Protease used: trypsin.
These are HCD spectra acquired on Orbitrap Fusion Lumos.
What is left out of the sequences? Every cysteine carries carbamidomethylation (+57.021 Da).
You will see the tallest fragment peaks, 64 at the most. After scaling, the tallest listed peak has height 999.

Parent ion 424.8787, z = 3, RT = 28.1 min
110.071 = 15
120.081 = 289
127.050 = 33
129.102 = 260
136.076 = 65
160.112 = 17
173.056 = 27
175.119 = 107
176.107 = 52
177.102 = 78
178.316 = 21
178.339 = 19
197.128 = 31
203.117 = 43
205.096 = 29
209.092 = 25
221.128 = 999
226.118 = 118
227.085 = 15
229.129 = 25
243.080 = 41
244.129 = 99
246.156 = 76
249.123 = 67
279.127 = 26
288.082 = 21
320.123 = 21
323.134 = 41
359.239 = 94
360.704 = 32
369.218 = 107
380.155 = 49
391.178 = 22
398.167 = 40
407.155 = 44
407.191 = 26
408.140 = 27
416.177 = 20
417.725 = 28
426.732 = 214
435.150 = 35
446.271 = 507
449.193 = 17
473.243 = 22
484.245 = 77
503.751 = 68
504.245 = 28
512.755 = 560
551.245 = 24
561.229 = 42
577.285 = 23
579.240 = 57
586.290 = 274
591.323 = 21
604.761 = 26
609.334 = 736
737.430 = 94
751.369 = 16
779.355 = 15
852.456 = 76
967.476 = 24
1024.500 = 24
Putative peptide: TFGDDKYSLAR, 99%
Modified residues: none | Chemical formula: C56H85N15O19 | Monoisotopic mass: 1271.6146 Da | Precursor error: -0.3 ppm | From protein: DIS3-like exonuclease 2 (DIS3L2, Q8IYB7) | Protein positions: 647-657 | Protein's organism: Homo sapiens | Residues whose order the peaks leave open: none
Fragment matches: 120.081 -> imm. F, 136.076 -> imm. Y, 173.056 -> internal GD, 175.119 -> y1, 177.102 -> internal FG-28, 205.096 -> internal FG, 221.128 -> a2, 229.129 -> y2-17, 244.129 -> internal DK, 246.156 -> y2, 249.123 -> b2, 288.082 -> internal GDD, 320.123 -> internal FGD, 359.239 -> y3, 360.704 -> y6-17(2+), 369.218 -> y6(2+), 407.191 -> internal DKY, 416.177 -> internal GDDK, 417.725 -> y7-18(2+), 426.732 -> y7(2+), 435.150 -> internal FGDD, 446.271 -> y4, 484.245 -> y8(2+), 503.751 -> y9-18(2+), 504.245 -> y9-17(2+), 512.755 -> y9(2+), 577.285 -> y10-18(2+), 586.290 -> y10(2+), 591.323 -> y5-18, 609.334 -> y5, 737.430 -> y6, 852.456 -> y7, 967.476 -> y8, 1024.500 -> y9